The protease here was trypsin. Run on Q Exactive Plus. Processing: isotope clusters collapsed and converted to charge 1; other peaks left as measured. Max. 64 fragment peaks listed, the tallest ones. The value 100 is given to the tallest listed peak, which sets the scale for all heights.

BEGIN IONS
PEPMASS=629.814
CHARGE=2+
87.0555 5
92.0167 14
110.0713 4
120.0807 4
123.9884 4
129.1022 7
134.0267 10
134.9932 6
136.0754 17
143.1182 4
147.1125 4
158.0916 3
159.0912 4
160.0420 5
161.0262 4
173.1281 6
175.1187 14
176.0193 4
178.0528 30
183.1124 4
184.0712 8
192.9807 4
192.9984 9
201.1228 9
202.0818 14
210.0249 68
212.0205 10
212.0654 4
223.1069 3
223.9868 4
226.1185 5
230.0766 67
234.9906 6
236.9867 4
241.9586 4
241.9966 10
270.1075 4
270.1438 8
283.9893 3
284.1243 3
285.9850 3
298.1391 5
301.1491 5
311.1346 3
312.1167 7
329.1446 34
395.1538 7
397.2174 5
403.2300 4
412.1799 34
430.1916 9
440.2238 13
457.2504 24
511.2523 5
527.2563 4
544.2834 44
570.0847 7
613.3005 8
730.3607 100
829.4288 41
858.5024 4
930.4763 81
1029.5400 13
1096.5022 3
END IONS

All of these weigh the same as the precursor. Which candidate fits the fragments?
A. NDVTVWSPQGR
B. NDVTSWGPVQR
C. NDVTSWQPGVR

The answer is A. Ion matches (b and y): 10 for A, 7 for B and 7 for C.

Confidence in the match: very strong, 99%
What each peak is: 87.06 is a(1) | 158.09 is y(1)-17 | 159.09 is imm(W) | 173.13 is internal-VT-28 | 175.12 is y(1) | 183.11 is internal-VT-18 | 201.12 is internal-VT | 202.08 is a(2) | 212.07 is b(2)-18 | 226.12 is internal-PQ | 230.08 is b(2) | 301.15 is a(3) | 311.13 is b(3)-18 | 312.12 is b(3)-17 | 329.14 is b(3) | 412.18 is b(4)-18 | 430.19 is b(4) | 440.22 is y(4)-17 | 457.25 is y(4) | 511.25 is b(5)-18 | 527.26 is y(5)-17 | 544.28 is y(5) | 730.36 is y(6) | 829.43 is y(7) | 930.48 is y(8) | 1029.54 is y(9)